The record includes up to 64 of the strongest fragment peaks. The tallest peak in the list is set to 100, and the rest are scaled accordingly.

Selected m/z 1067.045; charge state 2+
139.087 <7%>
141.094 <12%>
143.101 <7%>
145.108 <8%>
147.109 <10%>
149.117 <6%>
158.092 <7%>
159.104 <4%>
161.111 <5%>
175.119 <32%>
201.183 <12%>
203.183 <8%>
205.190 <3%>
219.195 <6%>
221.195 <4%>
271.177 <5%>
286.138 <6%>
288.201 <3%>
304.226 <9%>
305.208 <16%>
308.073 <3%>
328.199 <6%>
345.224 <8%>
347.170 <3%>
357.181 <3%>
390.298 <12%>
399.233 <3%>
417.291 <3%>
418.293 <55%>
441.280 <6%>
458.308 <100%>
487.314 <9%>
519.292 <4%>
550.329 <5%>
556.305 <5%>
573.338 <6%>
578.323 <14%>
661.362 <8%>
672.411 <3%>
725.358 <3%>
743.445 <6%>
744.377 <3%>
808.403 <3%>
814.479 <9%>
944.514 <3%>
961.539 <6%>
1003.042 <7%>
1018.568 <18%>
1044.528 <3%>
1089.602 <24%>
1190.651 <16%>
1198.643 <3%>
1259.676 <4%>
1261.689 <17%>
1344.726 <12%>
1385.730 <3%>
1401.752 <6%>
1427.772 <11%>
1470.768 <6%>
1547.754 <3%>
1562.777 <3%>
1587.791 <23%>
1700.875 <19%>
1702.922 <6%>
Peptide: [+304.2054]-IC[+57.0215]M[+15.9949]M[+15.9949]ATAGFAAVDLGLR (high)
Elemental formula: C84[13C]7H153N24[15N]O27S3
Backbone bonds with an ion: 16 of 16
Source protein: Protein fucoxanthin chlorophyll a/c protein (Lhcr4, B7FQE1)
Position in protein: 90-106
Organism: Phaeodactylum tricornutum
Stretches of unproven order: none
Peak identities:
139.087 <7%> [none]
141.094 <12%> [none]
143.101 <7%> [none]
145.108 <8%> [none]
147.109 <10%> [none]
149.117 <6%> [none]
158.092 <7%> [y1-NH3]
159.104 <4%> [none]
161.111 <5%> [none]
175.119 <32%> [y1]
201.183 <12%> [none]
203.183 <8%> [none]
205.190 <3%> [none]
219.195 <6%> [none]
221.195 <4%> [none]
271.177 <5%> [y2-NH3]
286.138 <6%> [int(AVD)]
288.201 <3%> [y2]
304.226 <9%> [none]
305.208 <16%> [none]
308.073 <3%> [int(C[+57.0215]M[+15.9949])]
328.199 <6%> [y3-NH3]
345.224 <8%> [y3]
347.170 <3%> [int(AGFA)]
357.181 <3%> [none]
390.298 <12%> [a1]
399.233 <3%> [y8-NH3^2+]
417.291 <3%> [none]
418.293 <55%> [b1]
441.280 <6%> [y4-NH3]
458.308 <100%> [y4]
487.314 <9%> [none]
519.292 <4%> [none]
550.329 <5%> [a2]
556.305 <5%> [y5-NH3]
573.338 <6%> [y5]
578.323 <14%> [b2]
661.362 <8%> [b3-CH4SO]
672.411 <3%> [y6]
725.358 <3%> [b3]
743.445 <6%> [y7]
744.377 <3%> [none]
808.403 <3%> [b4-CH4SO]
814.479 <9%> [y8]
944.514 <3%> [y9-NH3]
961.539 <6%> [y9]
1003.042 <7%> [none]
1018.568 <18%> [y10]
1044.528 <3%> [none]
1089.602 <24%> [y11]
1190.651 <16%> [y12]
1198.643 <3%> [none]
1259.676 <4%> [none]
1261.689 <17%> [y13]
1344.726 <12%> [y14-CH4SO]
1385.730 <3%> [none]
1401.752 <6%> [none]
1427.772 <11%> [none]
1470.768 <6%> [none]
1547.754 <3%> [none]
1562.777 <3%> [none]
1587.791 <23%> [none]
1700.875 <19%> [none]
1702.922 <6%> [none]

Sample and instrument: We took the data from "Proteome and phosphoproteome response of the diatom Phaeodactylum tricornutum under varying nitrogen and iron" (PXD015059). organism=Phaeodactylum tricornutum. Recorded for this sample: material: cells. Proteins were cut into peptides with trypsin. The mass spectrometer was LTQ Orbitrap Velos.